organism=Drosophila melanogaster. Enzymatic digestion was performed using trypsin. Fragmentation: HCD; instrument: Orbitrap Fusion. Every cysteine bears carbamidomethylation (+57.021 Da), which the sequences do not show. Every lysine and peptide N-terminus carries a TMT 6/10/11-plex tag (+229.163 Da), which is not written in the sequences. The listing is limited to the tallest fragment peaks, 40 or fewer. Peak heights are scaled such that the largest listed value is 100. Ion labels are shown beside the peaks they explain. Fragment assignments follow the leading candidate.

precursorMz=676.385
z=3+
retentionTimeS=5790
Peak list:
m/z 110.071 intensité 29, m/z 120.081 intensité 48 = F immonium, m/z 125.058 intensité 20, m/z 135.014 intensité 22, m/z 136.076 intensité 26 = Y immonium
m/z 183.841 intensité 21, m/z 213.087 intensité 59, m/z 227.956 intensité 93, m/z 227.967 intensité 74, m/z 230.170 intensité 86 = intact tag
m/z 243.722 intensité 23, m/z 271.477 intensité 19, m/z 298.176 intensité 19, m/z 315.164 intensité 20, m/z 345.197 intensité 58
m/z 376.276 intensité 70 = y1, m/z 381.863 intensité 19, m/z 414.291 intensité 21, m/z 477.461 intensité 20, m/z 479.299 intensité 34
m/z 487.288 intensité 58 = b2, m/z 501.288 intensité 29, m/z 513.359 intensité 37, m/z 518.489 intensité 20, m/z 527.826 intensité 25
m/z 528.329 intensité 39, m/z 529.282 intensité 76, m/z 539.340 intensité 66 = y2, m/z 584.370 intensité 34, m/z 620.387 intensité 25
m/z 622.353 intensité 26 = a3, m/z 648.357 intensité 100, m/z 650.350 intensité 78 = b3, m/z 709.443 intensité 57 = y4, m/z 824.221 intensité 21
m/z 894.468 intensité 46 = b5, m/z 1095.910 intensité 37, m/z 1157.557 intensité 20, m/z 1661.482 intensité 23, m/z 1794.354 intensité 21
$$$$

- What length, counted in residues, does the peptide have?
  13 residues in total.

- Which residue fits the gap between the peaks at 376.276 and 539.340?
  The gap comes to 163.064. The residue that fits is tyrosine (Y), residue mass 163.063.

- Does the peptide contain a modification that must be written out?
  No, there is none to report.

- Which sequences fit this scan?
  WAYPFVPDIGLYK (confident, 99%)

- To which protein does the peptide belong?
  Translation initiation factor eIF2B subunit epsilon (EG:86E4.1, O46090), residues 284 to 296 (other genes whose proteins hold it: 1).